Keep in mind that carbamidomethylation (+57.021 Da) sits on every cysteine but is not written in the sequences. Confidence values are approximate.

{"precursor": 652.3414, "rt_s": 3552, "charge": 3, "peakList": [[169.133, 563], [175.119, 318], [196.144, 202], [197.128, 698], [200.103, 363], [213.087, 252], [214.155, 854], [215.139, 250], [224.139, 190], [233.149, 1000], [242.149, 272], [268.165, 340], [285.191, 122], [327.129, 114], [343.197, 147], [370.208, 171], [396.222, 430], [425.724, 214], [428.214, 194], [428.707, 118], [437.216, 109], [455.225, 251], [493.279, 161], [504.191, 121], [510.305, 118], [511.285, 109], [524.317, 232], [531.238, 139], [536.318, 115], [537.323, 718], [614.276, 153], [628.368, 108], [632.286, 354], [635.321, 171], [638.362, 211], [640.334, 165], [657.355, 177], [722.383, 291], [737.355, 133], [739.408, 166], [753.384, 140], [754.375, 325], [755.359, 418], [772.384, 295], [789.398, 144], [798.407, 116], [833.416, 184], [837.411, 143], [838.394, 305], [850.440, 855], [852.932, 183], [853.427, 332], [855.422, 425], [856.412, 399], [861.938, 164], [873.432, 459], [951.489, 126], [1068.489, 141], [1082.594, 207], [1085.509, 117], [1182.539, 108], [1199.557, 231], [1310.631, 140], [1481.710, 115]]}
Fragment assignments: y2 +IT at 233.15; y6 at 628.37; y10 at 1082.59; b2 +QI at 242.15; b6 at 657.36; b7 +D at 772.38; b8 +T at 873.43; b8++ at 437.22; b10 +PD at 1085.51; b11 +N at 1199.56; b16++ at 861.94; y2-H2O at 215.14; y3-H2O at 343.20; b2-H2O at 224.14; b5-H2O at 510.31; b5-NH3 at 511.29; b6-NH3 at 640.33; b7-H2O at 754.38; b7-NH3 at 755.36; b8-H2O at 855.42; b8-NH3 at 856.41; b8-H2O++ at 428.21; b8-NH3++ at 428.71; b10-NH3 at 1068.49; b11-NH3 at 1182.54; b12-NH3 at 1310.63; b14-H2O++ at 753.38; b15-NH3++ at 789.40; b16-H2O++ at 852.93; b16-NH3++ at 853.43; a2 at 214.16; int. PV-CO at 169.13; int. PV at 197.13; int. AQ at 200.10; int. PD at 213.09; int. PVA at 268.17; int. PDN at 327.13; int. PVAQ at 396.22; int. PDNK at 455.23
Leading candidate: QIKGTEDTPDNKPVAQIT
Reliability: 0.90
Modified residues: none
Chemical formula: C83H139N23O31
Calculated mass: 1954.0007 Da
Precursor error: +0.8 ppm
Bond coverage: 8 of 17
Protein match: Large ribosomal subunit protein uL23m (LtaPh_2509400, A0A640KI00)
Position in protein: 239-256
Organism: Leishmania tarentolae
Precursor neutral mass: 1954.002 Da
Order not shown by the fragments: Q1-I2, K3-E6, P9-D10, P13-Q16, I17-T18

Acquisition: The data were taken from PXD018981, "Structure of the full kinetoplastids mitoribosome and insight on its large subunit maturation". The study's record names Leishmania tarentolae and Trypanosoma cruzi cruzi. Protein digestion was performed with trypsin. MS instrument: Q Exactive.